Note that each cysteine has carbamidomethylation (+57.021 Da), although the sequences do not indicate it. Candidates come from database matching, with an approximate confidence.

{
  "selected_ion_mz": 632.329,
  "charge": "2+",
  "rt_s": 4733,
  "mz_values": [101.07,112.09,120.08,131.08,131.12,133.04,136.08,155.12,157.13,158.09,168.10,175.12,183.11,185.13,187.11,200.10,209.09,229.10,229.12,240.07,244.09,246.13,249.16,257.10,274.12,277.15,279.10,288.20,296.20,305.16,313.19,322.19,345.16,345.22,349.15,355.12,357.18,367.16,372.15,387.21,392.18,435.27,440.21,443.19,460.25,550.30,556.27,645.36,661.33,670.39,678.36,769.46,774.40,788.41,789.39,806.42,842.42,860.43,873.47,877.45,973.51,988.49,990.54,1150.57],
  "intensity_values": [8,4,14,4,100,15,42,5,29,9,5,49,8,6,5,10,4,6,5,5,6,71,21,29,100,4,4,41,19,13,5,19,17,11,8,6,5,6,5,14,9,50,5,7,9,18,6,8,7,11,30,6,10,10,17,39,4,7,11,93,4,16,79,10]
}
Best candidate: LCLAQQDIFR - confident, 99%
PTMs: only the fixed ones; Monoisotopic mass: 1262.6441 Da; Explained intensity: 64%; Backbone bonds with an ion: 9 of 9; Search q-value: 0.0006
Assigned peaks: 101.07 [immonium Q]; 112.09 [immonium R-NH3]; 120.08 [immonium F]; 133.04 [immonium C(cam)]; 157.13 [int LA-CO]; 158.09 [y1-NH3]; 175.12 [y1]; 185.13 [int LA]; 200.10 [int AQ]; 229.12 [int DI]; 244.09 [int QD]; 246.13 [a2]; 274.12 [b2]; 305.16 [y2-NH3]; 313.19 [int LAQ]; 322.19 [y2]; 345.16 [int CLA]; 357.18 [int QDI]; 372.15 [int QQD]; 387.21 [b3]; 435.27 [y3]; 443.19 [int AQQD]; 550.30 [y4]; 661.33 [y5-NH3]; 678.36 [y5]; 788.41 [y6-H2O]; 789.39 [y6-NH3]; 806.42 [y6]; 860.43 [y7-NH3]; 877.45 [y7]; 973.51 [y8-NH3]; 990.54 [y8]; 1150.57 [y9]

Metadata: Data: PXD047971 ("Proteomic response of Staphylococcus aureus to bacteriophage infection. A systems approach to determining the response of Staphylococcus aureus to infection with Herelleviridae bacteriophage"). The sample was taken from Staphylococcus aureus. The sample: strain: SA191REV (sequence type 239); material: cells; medium: LB. Proteolysis was carried out with trypsin. The spectra were recorded on Q Exactive HF.